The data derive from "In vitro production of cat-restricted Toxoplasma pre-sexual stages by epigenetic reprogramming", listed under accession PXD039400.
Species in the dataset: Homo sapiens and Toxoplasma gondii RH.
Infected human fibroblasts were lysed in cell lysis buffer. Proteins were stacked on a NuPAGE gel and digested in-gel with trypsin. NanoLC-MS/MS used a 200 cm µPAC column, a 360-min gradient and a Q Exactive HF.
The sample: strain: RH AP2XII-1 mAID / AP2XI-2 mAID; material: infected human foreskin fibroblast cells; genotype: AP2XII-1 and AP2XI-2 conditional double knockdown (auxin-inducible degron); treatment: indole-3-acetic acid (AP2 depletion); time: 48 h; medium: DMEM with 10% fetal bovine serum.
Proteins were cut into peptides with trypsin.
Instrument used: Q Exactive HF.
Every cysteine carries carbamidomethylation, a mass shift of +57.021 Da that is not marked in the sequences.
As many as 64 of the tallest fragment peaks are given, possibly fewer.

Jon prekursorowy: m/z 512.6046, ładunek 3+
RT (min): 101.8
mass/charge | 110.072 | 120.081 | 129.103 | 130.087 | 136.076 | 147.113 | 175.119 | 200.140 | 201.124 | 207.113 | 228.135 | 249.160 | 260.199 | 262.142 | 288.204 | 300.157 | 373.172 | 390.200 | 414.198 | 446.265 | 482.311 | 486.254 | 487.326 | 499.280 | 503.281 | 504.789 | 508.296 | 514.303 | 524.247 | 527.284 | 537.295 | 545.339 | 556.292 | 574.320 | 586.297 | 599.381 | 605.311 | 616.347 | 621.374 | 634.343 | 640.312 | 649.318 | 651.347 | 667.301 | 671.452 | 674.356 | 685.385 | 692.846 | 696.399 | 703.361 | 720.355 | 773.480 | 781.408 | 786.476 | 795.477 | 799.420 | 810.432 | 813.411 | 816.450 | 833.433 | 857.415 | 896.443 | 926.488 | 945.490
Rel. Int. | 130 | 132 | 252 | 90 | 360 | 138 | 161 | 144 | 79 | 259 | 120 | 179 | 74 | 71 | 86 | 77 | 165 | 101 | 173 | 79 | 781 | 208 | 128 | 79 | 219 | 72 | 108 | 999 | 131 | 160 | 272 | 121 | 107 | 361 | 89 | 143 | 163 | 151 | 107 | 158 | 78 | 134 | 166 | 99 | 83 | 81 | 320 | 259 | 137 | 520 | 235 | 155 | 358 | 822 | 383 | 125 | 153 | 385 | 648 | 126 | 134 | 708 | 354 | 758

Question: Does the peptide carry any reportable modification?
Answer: Modifications to report: none.

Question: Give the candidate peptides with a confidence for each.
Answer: AYIDKEIEALQDK (0.99)

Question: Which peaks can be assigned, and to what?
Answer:
y1-H2O	129.103
y1-NH3	130.087
imm(Y)	136.076
y1	147.113
a2	207.113
y2	262.142
y3-NH3	373.172
y3	390.200
y4-NH3	486.254
y4	503.281
y9++	537.295
y5	574.320
y10-NH3++	586.297
y11++	651.347
y6	703.361
b6	720.355
y7-NH3	799.420
y7	816.450
b7	833.433
y8	945.490

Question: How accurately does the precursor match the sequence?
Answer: +2.7 ppm, based on a calculated m/z of 512.6032.

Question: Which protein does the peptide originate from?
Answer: Extracellular sulfatase Sulf-1 (SULF1, Q8IWU6, Homo sapiens), residues 644 to 656.

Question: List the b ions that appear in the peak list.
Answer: b6 and b7.